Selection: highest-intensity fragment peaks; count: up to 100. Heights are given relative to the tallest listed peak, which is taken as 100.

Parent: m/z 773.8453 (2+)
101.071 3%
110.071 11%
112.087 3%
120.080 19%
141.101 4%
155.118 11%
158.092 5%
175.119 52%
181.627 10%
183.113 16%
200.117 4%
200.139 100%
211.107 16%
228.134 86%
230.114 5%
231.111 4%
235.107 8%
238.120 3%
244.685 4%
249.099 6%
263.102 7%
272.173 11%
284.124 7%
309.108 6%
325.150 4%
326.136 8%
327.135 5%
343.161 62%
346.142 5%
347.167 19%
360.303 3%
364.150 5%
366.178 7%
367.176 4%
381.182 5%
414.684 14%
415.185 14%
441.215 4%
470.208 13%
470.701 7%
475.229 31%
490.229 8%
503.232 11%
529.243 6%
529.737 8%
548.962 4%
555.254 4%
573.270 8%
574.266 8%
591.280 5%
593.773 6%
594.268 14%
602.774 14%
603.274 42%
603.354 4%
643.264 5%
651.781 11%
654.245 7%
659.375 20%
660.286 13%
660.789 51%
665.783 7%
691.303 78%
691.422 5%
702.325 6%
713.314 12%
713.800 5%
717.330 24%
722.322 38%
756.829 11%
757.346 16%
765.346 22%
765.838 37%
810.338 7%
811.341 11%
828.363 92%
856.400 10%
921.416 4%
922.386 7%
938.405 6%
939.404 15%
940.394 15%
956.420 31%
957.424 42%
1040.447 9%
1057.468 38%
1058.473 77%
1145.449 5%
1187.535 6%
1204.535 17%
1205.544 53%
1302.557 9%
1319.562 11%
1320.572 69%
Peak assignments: 101.07 immonium Q | 110.07 immonium H | 112.09 immonium R-NH3 | 120.08 immonium F | 158.09 y1-NH3 | 175.12 y1 | 200.14 a2 | 211.11 b2-NH3 | 228.13 b2 | 230.11 int(TQ) | 235.11 int(DF-CO) | 263.10 int(DF) | 325.15 b3-H2O | 326.14 b3-NH3 | 343.16 b3 | 346.14 int(DFT-H2O) | 347.17 y3 | 364.15 int(DFT) | 367.18 int(TQH) | 414.68 y7²⁺ | 415.19 y7²⁺ isotope | 475.23 y4 | 490.23 b4 | 529.24 y9²⁺ | 573.27 b5-H2O | 591.28 b5 | 593.77 y10-H2O²⁺ | 602.77 y10²⁺ | 651.78 y11-NH3²⁺ | 660.29 y11²⁺ | 691.30 y6 | 765.35 precursor-NH3²⁺ | 811.34 y7-NH3 | 828.36 y7 | 856.40 b7 | 938.41 y8-H2O | 939.40 y8-NH3 | 956.42 y8 | 1040.45 y9-NH3 | 1057.47 y9 | 1204.54 y10 | 1319.56 y11
Likeliest peptide: NLDFTQHSEQGDR
Reliability: 0.99
Chemical formula: C63H95N21O25
Calculated monoisotopic mass: 1545.6808 Da
Matched intensity: 54%
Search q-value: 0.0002
Termini: one end was not made by the enzyme
Order not shown by the fragments: N1-L2, S8-E9, G11-D12

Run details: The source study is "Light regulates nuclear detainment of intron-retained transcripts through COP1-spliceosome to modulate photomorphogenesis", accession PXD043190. The sample originates from Arabidopsis thaliana. Sample conditions: genotype: DCS2 overexpression (YFP tag); treatment: immunoprecipitation bait DCS2 (YFP tag). The proteins were cleaved with trypsin. Fragmentation was carried out by HCD, with Orbitrap Fusion as the instrument.